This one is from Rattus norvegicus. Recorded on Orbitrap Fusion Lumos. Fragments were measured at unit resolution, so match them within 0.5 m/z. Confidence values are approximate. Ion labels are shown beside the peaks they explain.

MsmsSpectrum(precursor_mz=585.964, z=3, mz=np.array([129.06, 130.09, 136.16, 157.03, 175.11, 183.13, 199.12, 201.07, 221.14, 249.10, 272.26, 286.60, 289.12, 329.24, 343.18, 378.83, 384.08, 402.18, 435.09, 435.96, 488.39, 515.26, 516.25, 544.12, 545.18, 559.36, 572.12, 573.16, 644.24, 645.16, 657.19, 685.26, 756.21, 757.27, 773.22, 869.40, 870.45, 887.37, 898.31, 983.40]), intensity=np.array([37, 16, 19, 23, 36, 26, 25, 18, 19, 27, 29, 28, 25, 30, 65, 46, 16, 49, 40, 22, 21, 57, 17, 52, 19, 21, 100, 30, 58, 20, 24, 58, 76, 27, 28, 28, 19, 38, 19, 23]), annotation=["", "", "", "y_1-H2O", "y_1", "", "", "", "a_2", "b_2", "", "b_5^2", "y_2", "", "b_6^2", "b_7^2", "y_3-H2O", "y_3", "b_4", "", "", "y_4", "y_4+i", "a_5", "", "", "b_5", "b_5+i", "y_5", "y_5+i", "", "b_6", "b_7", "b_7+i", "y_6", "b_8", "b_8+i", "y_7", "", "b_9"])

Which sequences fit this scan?
(-17.03)-QHADHLALNEEIINR
Assignment confidence: 99%

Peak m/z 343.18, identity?
The ion b_6^2 gives the peak at m/z 343.18; it corresponds to the first 6 residues (QHADHL), charge 2+.

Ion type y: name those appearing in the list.
y1, y2, y3, y4, y5, y6 and y7.

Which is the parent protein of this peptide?
Microtubule-actin cross-linking factor 1 (Macf1, D3ZHV2), residues 3534 to 3548.

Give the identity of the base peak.
m/z 572.12 corresponds to b_5, i.e. the first 5 residues (QHADH), charge 1+.